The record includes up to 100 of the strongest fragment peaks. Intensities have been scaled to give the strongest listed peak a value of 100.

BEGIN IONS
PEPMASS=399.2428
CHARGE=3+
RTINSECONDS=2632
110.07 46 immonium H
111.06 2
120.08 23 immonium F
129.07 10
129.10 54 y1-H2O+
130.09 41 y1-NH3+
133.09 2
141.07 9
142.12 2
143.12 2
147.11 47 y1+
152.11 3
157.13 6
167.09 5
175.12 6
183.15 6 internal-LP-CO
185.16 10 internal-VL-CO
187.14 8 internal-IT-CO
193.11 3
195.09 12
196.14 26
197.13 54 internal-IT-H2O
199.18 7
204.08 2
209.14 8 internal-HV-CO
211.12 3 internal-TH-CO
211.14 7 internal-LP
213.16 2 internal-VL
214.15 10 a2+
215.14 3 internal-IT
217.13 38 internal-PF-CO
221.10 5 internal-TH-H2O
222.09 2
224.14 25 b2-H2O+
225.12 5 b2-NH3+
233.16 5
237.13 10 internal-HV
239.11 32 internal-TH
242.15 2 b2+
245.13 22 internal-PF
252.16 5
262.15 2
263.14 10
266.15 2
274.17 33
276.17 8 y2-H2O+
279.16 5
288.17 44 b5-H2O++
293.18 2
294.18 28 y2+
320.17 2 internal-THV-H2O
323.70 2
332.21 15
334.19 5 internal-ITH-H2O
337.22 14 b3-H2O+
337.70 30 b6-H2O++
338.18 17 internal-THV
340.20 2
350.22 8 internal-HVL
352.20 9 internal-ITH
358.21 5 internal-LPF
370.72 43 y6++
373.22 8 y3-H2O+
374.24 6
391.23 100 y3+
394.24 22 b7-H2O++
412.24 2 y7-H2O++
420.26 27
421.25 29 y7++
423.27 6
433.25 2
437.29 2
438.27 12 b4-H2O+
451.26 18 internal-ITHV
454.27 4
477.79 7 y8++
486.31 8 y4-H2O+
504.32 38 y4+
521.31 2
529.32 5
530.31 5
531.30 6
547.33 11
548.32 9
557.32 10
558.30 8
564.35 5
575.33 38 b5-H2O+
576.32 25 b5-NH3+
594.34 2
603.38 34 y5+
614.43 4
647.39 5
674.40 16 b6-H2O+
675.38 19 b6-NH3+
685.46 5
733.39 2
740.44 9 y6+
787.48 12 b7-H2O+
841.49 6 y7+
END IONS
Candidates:
* QLITHVLPFK, 99%
Modified residues: none
Formula: C58H94N14O13
Theoretical neutral mass: 1194.7125 Da
Precursor error: -4.9 ppm
Share of listed intensity explained: 78%
Protein's organism: Homo sapiens
Observed mass: 1194.707 Da

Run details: The biological material was derived from Homo sapiens. Note that fragmentation was by HCD.